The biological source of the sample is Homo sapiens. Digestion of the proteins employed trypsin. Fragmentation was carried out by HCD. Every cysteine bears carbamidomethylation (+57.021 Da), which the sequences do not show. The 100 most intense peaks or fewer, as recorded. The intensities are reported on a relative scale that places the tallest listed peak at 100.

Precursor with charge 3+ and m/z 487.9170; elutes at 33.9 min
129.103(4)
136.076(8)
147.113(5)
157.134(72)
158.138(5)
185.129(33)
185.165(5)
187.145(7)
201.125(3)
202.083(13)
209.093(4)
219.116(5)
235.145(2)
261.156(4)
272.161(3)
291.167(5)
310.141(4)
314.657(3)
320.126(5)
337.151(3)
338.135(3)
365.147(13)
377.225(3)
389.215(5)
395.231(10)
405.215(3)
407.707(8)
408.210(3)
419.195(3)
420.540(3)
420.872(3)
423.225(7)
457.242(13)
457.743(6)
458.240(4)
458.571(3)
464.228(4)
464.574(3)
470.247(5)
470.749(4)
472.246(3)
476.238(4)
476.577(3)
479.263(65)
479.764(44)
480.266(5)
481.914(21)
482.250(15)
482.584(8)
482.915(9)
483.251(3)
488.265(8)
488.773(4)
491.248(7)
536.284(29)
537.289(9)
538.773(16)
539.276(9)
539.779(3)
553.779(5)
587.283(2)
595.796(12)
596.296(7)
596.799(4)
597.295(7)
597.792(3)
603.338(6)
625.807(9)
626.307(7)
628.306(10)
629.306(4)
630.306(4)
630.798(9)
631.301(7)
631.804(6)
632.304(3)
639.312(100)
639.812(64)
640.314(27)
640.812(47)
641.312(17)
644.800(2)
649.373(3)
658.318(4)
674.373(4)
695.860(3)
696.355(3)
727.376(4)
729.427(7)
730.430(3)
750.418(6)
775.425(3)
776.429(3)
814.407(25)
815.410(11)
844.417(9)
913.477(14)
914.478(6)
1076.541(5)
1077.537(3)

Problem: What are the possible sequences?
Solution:
#1 ALSNYVSVHAESGK (near certain)

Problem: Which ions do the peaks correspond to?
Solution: y1-H2O (129.103); immonium Y (136.076); y1 (147.113); a2 (157.134); a2+i (158.138); b2 (185.129); internal-LS (201.125); internal-SN (202.083); b3 (272.161); y3 (291.167); y6(2+) (314.657); internal-SNY (365.147); y8(2+) (407.707); y8(2+)+i (408.210); y9(2+) (457.242); y9(2+)+i (457.743); y9(2+)+2i (458.240); p-H2O(3+) (481.914); p-H2O(3+)+i (482.250); p-H2O(3+)+2i (482.584); p-H2O(3+)+3i (482.915); y5 (491.248); y10(2+) (538.773); y10(2+)+i (539.276); y10(2+)+2i (539.779); y11-NH3(2+) (587.283); y11(2+) (595.796); y11(2+)+i (596.296); y11(2+)+2i (596.799); y6 (628.306); y6+i (629.306); y12-H2O(2+) (630.306); y12-NH3(2+) (630.798); y12-NH3(2+)+i (631.301); y12-NH3(2+)+2i (631.804); y12-NH3(2+)+3i (632.304); y12(2+) (639.312); y12(2+)+i (639.812); y12(2+)+2i (640.314); b13(2+) (658.318); y13(2+) (695.860); y13(2+)+i (696.355); y7 (727.376); y8 (814.407); y8+i (815.410); y9 (913.477); y9+i (914.478); y10 (1076.541); y10+i (1077.537)